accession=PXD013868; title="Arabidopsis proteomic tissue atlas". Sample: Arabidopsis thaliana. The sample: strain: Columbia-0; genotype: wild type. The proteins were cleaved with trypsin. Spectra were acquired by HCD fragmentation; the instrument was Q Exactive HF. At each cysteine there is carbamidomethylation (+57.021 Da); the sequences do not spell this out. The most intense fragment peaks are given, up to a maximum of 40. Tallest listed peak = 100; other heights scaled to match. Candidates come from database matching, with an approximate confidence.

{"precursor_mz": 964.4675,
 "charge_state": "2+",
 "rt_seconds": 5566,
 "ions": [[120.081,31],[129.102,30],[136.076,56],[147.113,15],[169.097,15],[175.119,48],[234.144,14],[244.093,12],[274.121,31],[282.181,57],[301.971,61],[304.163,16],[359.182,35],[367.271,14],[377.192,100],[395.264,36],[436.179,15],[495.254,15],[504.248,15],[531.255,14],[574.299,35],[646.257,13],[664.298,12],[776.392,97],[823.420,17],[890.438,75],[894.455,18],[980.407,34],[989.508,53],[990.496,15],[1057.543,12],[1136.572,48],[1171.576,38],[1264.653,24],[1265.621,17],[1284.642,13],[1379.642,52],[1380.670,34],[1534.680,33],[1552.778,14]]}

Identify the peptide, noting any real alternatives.
1. YGNTLDQFVNPEFVER: 99%

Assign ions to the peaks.
  120.081 Imm-F
  136.076 Imm-Y
  175.119 y1+
  244.093 internal DQ
  304.163 y2+
  436.179 b4+
  495.254 y8++
  504.248 internal LDQF
  531.255 b5-H2O+
  664.298 b6+
  776.392 y6+
  890.438 y7+
  989.508 y8+
  1136.572 y9+
  1264.653 y10+
  1379.642 y11+

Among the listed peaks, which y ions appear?
y1, y2, y6, y7, y8, y9, y10 and y11.

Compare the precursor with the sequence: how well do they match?
Error +4.8 ppm vs. calculated m/z 964.4629.

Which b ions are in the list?
b4 and b6.

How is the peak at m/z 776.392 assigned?
m/z 776.392 is y6+: the last 6 residues (PEFVER), charge 1+.